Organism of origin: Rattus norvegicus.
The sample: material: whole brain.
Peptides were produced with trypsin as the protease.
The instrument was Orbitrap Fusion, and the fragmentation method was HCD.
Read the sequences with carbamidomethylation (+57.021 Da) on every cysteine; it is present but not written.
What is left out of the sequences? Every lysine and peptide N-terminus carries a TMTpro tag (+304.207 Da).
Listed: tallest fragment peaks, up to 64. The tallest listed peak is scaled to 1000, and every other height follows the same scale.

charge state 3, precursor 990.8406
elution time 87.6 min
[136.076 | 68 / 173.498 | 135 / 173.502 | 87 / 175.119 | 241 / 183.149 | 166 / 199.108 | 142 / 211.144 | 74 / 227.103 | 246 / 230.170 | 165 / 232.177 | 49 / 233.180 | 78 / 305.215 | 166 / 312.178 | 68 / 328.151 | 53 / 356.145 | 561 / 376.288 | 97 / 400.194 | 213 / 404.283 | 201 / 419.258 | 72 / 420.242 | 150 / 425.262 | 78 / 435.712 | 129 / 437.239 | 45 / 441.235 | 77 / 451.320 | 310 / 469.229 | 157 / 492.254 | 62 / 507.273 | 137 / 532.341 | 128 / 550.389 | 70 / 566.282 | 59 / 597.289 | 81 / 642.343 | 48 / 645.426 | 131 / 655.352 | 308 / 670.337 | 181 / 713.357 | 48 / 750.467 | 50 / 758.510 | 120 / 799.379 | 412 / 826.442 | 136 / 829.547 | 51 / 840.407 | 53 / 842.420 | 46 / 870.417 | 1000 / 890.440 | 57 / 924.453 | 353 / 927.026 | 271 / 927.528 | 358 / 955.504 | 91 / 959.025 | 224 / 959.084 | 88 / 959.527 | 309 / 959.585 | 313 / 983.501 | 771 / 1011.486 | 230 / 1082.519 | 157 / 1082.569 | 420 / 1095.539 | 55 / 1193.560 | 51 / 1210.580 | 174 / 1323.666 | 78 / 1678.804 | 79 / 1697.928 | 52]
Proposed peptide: DSYEALVPLPEEIQASPGDTEIHR
Posterior probability: 99%
Chemical formula: C124[13C]7H205N31[15N]2O45 | Calculated mass: 2969.4943 Da | Precursor mass error: +1.9 ppm | Matched intensity: 62% | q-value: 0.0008 | From protein: Rap guanine nucleotide exchange factor like 1 (Rapgefl1, A0A8J8XFA0) | Taxon: Rattus norvegicus
Peak identities: 136.076 Y immonium | 175.119 y1 | 183.149 internal PL-CO | 199.108 internal PE-CO | 211.144 internal PL | 227.103 internal PE | 305.215 tag ion | 312.178 y2 | 356.145 internal PEE | 420.242 b1 | 425.262 y3 | 437.239 internal PLPE | 469.229 internal LPEE | 507.273 b2 | 566.282 internal PLPEE | 597.289 internal PEEIQ | 642.343 a3 | 655.352 y5 | 670.337 b3 | 799.379 b4 | 842.420 a5 | 870.417 b5 | 924.453 y8 | 955.504 a6 | 983.501 b6 | 1011.486 y9 | 1082.519 y10 | 1082.569 b7 | 1193.560 y11-NH3 | 1210.580 y11 | 1323.666 y12 | 1678.804 y15